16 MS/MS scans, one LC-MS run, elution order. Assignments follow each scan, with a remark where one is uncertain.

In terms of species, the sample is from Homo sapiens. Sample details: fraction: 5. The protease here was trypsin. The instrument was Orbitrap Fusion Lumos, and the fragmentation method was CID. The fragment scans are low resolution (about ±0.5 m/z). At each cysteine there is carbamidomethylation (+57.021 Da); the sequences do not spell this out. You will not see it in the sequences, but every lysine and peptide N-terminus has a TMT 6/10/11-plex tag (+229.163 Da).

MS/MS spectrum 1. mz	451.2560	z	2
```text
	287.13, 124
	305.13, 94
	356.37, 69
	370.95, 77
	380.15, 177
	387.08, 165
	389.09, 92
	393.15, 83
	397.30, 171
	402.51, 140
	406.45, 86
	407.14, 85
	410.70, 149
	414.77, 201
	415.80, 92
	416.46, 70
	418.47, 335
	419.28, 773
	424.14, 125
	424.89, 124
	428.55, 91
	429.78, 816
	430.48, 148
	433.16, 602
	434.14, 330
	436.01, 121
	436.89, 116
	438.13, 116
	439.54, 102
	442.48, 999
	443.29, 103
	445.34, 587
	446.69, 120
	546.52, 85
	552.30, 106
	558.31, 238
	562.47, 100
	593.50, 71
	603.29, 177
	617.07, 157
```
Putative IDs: {"GGAGTGPR": "35%", "another sequence or form": "65%"}
Matched peaks: {"b1": 287.13, "a3": 387.08, "b3-H2O": 397.30, "prec-H2O++": 442.48, "y6": 558.31}

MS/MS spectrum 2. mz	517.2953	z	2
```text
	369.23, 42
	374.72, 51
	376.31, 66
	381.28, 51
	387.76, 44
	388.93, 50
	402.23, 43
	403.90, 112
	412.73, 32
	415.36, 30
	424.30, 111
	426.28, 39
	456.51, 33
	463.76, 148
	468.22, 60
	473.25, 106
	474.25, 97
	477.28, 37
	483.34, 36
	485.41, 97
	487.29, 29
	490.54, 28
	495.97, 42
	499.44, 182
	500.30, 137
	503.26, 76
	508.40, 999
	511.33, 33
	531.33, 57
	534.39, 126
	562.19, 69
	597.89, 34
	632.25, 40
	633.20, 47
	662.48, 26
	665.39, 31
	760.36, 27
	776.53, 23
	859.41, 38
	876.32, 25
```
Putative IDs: {"TAETVQR": "35%", "TEASQIR": "10%", "another sequence or form": "55%"}
Matched peaks (first sequence): {"prec-H2O++": 508.40, "b3": 531.33, "b6": 859.41}

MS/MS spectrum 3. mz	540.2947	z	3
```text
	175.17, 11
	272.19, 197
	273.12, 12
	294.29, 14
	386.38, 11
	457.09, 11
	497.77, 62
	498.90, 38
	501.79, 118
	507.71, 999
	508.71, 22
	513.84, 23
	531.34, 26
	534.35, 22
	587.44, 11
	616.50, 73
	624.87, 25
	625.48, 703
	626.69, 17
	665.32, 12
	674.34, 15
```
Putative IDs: {"KPSPQPSS(+79.97)PR": "50%", "another sequence or form": "50%"}
Matched peaks: {"y2": 272.19, "prec-H3PO4+++": 507.71, "prec-H2O+++": 534.35, "b8-H3PO4++": 625.48}

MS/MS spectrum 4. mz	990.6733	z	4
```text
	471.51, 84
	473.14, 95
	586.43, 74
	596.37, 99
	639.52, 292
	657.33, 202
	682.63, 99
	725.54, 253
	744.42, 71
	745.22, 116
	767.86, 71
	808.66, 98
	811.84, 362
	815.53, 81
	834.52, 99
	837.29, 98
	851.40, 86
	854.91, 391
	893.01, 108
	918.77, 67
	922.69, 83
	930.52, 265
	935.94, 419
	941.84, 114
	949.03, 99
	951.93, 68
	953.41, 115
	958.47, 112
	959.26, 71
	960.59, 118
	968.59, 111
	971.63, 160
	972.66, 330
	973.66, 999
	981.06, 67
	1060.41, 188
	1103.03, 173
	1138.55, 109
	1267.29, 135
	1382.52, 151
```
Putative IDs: unidentified

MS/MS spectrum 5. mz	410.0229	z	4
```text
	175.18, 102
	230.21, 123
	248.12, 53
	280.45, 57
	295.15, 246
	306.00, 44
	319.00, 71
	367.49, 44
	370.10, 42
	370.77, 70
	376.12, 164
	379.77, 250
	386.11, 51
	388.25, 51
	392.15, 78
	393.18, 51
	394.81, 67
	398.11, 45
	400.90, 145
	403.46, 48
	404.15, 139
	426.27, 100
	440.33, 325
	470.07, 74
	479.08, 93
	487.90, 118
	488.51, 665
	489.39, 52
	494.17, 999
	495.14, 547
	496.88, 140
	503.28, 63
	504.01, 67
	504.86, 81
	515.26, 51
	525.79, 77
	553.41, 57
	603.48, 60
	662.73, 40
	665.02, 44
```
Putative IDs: {"KYEIIKR": "90%"}
Matched peaks: {"y1": 175.18, "b2++": 376.12, "y4++": 379.77, "b3++": 440.33, "b4-H2O++": 487.90, "b4++": 496.88, "y6++": 525.79, "b5++": 553.41}

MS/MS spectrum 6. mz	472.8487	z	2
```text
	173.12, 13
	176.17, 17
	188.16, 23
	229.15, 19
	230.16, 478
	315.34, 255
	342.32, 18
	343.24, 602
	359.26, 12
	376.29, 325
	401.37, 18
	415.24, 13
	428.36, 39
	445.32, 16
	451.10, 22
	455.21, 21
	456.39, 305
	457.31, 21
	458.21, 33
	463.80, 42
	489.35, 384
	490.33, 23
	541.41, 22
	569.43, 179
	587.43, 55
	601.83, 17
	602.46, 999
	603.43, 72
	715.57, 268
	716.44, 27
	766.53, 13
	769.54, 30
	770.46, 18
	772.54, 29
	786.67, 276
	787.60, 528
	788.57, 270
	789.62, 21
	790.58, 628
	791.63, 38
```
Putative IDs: no confident match

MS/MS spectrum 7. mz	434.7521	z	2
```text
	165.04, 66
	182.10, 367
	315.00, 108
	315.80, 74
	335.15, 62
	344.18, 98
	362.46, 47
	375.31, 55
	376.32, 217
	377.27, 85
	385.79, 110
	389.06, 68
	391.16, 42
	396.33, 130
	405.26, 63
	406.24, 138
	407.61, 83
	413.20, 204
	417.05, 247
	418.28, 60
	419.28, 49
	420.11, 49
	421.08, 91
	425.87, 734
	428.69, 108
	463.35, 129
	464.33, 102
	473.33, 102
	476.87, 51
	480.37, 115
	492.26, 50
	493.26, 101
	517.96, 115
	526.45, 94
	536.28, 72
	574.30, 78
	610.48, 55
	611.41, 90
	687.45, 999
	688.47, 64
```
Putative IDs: unidentified

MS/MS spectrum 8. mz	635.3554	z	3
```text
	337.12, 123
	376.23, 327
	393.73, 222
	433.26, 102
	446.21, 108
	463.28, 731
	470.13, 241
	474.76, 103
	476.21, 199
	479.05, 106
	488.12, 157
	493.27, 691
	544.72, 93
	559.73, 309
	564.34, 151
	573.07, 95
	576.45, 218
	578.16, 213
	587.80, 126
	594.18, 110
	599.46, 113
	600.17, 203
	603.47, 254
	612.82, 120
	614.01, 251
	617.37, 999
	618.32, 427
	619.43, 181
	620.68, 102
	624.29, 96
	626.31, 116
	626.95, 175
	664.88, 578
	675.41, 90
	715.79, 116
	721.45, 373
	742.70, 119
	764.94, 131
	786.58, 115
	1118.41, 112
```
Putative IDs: {"SHYLADSDPLISK": "90%"}
Matched peaks: {"y1": 376.23, "y5++": 393.73, "y2-NH3": 446.21, "y2": 463.28, "b7-H2O++": 493.27, "b8++": 559.73, "y3": 576.45, "y9++": 587.80, "b9-H2O++ or b3-H2O": 599.46, "b3": 617.37, "b3 isotope": 618.32, "b10++": 664.88, "b11++": 721.45, "b12++": 764.94, "y5": 786.58, "b8": 1118.41}

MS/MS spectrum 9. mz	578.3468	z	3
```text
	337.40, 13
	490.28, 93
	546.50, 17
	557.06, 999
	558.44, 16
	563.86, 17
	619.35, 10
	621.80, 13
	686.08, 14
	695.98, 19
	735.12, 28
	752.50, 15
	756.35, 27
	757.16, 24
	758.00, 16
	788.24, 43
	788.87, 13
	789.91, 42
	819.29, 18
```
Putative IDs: not identified

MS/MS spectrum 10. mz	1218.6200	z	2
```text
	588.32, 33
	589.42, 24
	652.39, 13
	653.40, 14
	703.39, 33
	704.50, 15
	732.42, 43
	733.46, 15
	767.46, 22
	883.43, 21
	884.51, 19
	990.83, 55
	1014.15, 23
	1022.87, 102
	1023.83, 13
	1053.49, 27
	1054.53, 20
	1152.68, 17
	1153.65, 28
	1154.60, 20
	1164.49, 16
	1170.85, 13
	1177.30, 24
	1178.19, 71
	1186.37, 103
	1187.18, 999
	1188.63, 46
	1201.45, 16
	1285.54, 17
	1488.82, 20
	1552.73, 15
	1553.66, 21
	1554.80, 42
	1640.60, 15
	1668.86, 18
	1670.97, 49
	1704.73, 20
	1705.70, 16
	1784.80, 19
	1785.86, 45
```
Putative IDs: no reliable match

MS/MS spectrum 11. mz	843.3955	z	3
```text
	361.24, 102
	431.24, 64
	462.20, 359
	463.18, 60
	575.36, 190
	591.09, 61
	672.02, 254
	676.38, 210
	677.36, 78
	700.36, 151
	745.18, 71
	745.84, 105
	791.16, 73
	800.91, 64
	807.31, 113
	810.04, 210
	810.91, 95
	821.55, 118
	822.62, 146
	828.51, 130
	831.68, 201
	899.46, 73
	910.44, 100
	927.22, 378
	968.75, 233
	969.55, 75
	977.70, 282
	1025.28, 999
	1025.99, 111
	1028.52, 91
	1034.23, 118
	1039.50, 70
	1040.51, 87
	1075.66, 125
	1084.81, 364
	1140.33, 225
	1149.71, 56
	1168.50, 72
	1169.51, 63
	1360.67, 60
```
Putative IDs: none found

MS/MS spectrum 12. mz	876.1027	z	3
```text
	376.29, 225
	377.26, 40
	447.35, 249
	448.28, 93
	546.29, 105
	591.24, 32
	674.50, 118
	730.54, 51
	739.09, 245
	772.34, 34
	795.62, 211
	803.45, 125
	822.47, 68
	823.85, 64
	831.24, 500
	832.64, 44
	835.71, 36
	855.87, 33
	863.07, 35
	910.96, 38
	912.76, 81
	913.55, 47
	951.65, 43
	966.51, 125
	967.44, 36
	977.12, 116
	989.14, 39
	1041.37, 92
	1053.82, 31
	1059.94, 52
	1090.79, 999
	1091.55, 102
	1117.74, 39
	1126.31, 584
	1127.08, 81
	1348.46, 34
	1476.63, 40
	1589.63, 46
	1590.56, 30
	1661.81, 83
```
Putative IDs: not identified

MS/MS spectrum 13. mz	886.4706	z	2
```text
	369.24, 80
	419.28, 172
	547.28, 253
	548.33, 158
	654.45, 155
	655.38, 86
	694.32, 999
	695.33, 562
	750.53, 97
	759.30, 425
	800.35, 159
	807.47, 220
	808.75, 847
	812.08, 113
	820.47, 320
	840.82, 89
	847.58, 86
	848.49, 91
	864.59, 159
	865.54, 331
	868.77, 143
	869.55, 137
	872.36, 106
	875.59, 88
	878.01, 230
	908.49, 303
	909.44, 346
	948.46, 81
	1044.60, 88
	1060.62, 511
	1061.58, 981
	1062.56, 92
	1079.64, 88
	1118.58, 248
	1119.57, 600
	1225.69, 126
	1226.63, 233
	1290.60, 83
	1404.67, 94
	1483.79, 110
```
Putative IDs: unknown

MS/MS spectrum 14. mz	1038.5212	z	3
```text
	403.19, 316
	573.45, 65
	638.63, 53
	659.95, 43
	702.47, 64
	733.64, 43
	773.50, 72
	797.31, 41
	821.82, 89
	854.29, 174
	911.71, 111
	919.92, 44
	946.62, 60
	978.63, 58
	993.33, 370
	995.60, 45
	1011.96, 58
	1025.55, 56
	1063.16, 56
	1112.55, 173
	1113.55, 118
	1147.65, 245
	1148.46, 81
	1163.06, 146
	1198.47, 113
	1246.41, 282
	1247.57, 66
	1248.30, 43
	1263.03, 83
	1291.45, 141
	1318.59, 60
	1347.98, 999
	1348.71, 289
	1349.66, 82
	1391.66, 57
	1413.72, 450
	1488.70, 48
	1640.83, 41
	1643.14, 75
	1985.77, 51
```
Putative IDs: {"GMPFGMGLGNTSRSTDAPSQSTGDRK": "65%", "another sequence or form": "35%"}
Matched peaks: {"y5++": 403.19, "y10++": 638.63, "b15-NH3++": 854.29, "y15++": 911.71, "b16++": 919.92, "b17-H2O++": 946.62, "y21++": 1198.47, "b24++ or y23-H2O++": 1291.45, "y24++": 1348.71, "y25++": 1413.72}

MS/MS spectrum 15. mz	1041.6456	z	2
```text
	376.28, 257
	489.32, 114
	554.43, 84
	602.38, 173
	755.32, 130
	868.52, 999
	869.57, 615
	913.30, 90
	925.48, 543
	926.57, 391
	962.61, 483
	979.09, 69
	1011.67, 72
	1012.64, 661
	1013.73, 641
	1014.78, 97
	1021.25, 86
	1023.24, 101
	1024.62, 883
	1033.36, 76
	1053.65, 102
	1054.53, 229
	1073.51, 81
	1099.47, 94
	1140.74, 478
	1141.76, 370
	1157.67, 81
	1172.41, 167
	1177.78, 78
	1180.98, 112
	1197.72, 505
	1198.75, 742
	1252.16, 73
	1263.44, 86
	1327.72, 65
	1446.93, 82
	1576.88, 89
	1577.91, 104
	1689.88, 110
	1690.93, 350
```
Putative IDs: not identified

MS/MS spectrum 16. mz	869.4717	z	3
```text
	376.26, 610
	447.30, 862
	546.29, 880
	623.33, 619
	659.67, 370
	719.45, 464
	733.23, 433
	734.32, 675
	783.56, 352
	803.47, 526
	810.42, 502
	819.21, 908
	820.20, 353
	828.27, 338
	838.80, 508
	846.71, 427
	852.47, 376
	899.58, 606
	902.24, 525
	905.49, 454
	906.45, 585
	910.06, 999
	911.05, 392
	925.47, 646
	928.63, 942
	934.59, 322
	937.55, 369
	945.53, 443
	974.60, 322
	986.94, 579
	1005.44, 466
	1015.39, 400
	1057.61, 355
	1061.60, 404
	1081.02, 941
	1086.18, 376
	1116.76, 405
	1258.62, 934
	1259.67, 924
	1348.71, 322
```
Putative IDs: unidentified